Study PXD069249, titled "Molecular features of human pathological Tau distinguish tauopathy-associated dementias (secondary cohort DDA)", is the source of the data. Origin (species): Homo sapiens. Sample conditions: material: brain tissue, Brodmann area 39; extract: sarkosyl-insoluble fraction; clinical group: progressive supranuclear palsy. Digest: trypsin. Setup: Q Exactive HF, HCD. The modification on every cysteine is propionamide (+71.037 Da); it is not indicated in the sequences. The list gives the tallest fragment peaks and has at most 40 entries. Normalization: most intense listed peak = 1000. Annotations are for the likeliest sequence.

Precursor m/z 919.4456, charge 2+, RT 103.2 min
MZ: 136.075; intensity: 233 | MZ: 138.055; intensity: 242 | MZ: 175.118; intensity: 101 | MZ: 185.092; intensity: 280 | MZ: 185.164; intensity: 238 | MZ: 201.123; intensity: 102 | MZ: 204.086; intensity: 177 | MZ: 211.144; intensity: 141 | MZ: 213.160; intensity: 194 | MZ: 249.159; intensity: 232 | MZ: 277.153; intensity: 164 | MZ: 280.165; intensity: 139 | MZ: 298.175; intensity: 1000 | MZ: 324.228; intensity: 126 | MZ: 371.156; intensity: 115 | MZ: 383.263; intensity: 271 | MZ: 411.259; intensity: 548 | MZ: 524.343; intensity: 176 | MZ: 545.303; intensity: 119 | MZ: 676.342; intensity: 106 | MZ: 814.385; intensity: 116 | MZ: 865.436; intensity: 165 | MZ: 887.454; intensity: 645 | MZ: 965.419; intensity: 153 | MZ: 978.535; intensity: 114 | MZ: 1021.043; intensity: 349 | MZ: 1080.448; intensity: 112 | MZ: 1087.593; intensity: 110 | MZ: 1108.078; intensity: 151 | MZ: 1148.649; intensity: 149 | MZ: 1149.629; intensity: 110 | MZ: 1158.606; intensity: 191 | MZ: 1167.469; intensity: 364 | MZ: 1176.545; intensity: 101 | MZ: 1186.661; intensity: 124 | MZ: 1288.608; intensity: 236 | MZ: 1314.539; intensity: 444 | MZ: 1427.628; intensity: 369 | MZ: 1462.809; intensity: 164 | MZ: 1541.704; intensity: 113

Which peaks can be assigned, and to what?
298.175 b3 | 411.259 b4 | 1314.539 y11 | 1427.628 y12 | 1167.469 y10 | 185.092 b2 | 383.263 a4 | 524.343 b5 | 965.419 y8 | 211.144 int PL | 280.165 b3-H2O | 324.228 int PLI | 545.303 y5 | 1080.448 y9 | 676.342 y6

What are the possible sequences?
SPLIIFSDCDMNNAVK (very high)

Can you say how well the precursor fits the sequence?
We calculate m/z 919.4448, so the error is +0.9 ppm.